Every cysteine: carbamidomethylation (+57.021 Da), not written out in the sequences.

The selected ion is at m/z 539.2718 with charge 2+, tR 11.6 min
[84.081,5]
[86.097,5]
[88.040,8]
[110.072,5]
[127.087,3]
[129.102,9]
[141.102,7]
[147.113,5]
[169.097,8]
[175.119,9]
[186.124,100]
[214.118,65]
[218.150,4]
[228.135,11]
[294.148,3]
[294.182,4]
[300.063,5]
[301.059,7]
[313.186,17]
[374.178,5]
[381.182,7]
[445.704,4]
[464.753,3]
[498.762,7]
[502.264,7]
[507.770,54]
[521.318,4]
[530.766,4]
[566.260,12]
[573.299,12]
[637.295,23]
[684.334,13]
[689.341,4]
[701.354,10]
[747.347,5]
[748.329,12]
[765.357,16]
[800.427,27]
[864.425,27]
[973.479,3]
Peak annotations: y1 = 147.11; y2 = 294.15; y3 = 381.18; y5 = 566.26; y6 = 637.30; y7 = 765.36; y8 = 864.43; b2 = 214.12; b3 = 313.19; y1-H2O = 129.10; y5-CH4SO = 502.26; y6-CH4SO = 573.30; y7-CH4SO = 701.35; y7-H2O = 747.35; y7-NH3 = 748.33; y7-H2O^2 = 374.18; y8-CH4SO = 800.43; a2 = 186.12; internal VQ = 228.14; imm(K-NH3) = 84.08
Putative peptide: NVVQAGQSM[Oxidation]K
Confidence: 99%
Modified residues: oxidation on M9; Elemental formula: C43H76N14O16S; Calculated mass: 1076.5284 Da; Precursor error: +0.6 ppm; Explained intensity: 70%; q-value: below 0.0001; Species: Nasonia vitripennis; Neutral mass: 1076.529 Da

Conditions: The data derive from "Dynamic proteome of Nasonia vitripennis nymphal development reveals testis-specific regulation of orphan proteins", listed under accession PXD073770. organism=Nasonia vitripennis. Proteins were proteolysed with trypsin. Instrument for these spectra: Q Exactive HF.